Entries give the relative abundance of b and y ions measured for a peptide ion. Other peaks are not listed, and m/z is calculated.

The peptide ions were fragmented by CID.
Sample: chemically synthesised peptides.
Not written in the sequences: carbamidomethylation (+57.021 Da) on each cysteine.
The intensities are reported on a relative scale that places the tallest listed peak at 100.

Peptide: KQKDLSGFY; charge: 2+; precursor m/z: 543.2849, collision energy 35
182.081 22 [y1]
257.161 12 [b2]
329.150 38 [y2]
350.703 3 [b6 2+]
379.214 3 [b7 2+]
385.256 13 [b3]
386.171 10 [y3]
415.208 3 [y7 2+]
452.748 100 [b8 2+]
473.203 13 [y4]
479.237 2 [y8 2+]
500.283 20 [b4]
586.287 15 [y5]
613.367 33 [b5]
700.399 37 [b6]
701.314 13 [y6]
757.420 38 [b7]
829.409 38 [y7]
904.489 41 [b8]
957.468 62 [y8]

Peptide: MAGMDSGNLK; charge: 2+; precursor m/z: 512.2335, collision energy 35
203.085 20 [b2]
260.106 13 [b3]
391.147 8 [b4]
411.195 2 [y8 2+]
431.261 5 [y4]
446.713 6 [y9 2+]
506.174 5 [b5]
518.293 4 [y5]
593.206 1 [b6]
633.320 39 [y6]
764.270 9 [b8]
821.382 100 [y8]
877.354 3 [b9]
892.419 27 [y9]

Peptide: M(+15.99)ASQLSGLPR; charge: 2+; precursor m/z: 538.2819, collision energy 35
175.119 2 [y1]
219.080 13 [b2]
272.172 41 [y2]
306.112 3 [b3]
385.256 5 [y3]
429.246 2 [y8 2+]
434.170 6 [b4]
442.277 21 [y4]
529.309 100 [y5]
547.254 8 [b5]
634.286 7 [b6]
642.393 20 [y6]
691.308 3 [b7]
770.452 18 [y7]
804.392 29 [b8]
857.484 28 [y8]
928.521 2 [y9]

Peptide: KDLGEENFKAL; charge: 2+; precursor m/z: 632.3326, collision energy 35
203.139 7 [y2]
244.129 9 [b2]
331.234 8 [y3]
336.664 1 [b6 2+]
357.213 9 [b3]
361.198 3 [y6 2+]
393.685 2 [b7 2+]
414.235 6 [b4]
454.230 3 [y8 2+]
467.219 7 [b8 2+]
478.302 6 [y4]
510.772 5 [y9 2+]
531.267 25 [b9 2+]
543.277 22 [b5]
566.785 100 [b10 2+]
568.285 12 [y10 2+]
592.345 16 [y5]
672.320 15 [b6]
721.388 13 [y6]
786.363 19 [b7]
850.430 9 [y7]
907.452 14 [y8]
933.431 62 [b8]
1020.536 19 [y9]
1061.526 32 [b9]
1135.563 22 [y10]

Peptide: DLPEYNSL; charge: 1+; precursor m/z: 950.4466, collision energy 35
455.214 2 [b4]
496.240 3 [y4]
618.277 11 [b5]
722.336 100 [y6]
732.320 11 [b6]
819.352 16 [b7]
835.420 2 [y7]

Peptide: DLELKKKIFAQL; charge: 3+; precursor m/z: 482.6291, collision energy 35
260.160 1 [y2]
358.161 6 [b3]
424.274 4 [y7 2+]
428.269 6 [b7 2+]
471.245 8 [b4]
544.863 63 [y9 2+]
593.863 30 [b10 2+]
599.340 4 [b5]
609.384 35 [y10 2+]
657.893 100 [b11 2+]
719.445 1 [y6]

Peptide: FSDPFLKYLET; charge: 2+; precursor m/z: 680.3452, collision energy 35
235.108 4 [b2]
249.108 12 [y2]
350.135 22 [b3]
447.187 4 [b4]
505.781 22 [y8 2+]
525.255 10 [y4]
556.295 6 [b9 2+]
563.295 24 [y9 2+]
594.256 10 [b5]
606.811 37 [y10 2+]
620.816 100 [b10 2+]
653.350 39 [y5]
707.340 57 [b6]
766.435 10 [y6]
835.435 20 [b7]
913.503 6 [y7]
998.498 14 [b8]
1010.556 69 [y8]
1111.582 78 [b9]
1125.583 16 [y9]
1240.625 29 [b10]

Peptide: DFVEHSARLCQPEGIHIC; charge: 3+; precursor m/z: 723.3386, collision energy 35
263.103 13 [b2]
292.133 14 [y2]
362.171 7 [b3]
413.200 7 [y7 2+]
429.191 12 [y3]
471.725 6 [b8 2+]
477.229 1 [y8 2+]
491.214 5 [b4]
528.267 5 [b9 2+]
542.276 2 [y4]
557.244 2 [y9 2+]
599.297 12 [y5]
608.282 18 [b10 2+]
613.786 2 [y10 2+]
628.273 15 [b5]
672.312 45 [b11 2+]
691.837 13 [y11 2+]
715.305 3 [b6]
727.356 7 [y12 2+]
728.340 3 [y6]
770.872 38 [y13 2+]
785.359 13 [b13 2+]
786.342 5 [b7]
813.870 34 [b14 2+]
825.392 41 [y7]
839.401 97 [y14 2+]
870.412 81 [b15 2+]
903.922 86 [y15 2+]
938.942 100 [b16 2+]
942.443 5 [b8]
953.451 33 [y8]
995.484 11 [b17 2+]
1026.991 1 [y17 2+]
1055.527 3 [b9]
1113.482 5 [y9]
1215.557 3 [b10]
1226.566 2 [y10]
1343.616 7 [b11]
1739.817 1 [b15]

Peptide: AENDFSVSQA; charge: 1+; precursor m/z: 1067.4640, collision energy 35
315.130 1 [b3]
404.214 2 [y4]
430.157 10 [b4]
491.246 18 [y5]
577.225 20 [b5]
638.314 13 [y6]
664.257 25 [b6]
753.341 5 [y7]
763.326 81 [b7]
850.358 38 [b8]
867.384 19 [y8]
978.416 100 [b9]
996.427 6 [y9]

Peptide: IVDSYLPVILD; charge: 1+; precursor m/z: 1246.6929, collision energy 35
459.281 2 [y4]
556.334 53 [y5]
578.282 4 [b5]
669.418 12 [y6]
691.366 18 [b6]
788.419 10 [b7]
832.482 2 [y7]
887.487 47 [b8]
1000.571 100 [b9]
1113.655 61 [b10]
1133.609 5 [y10]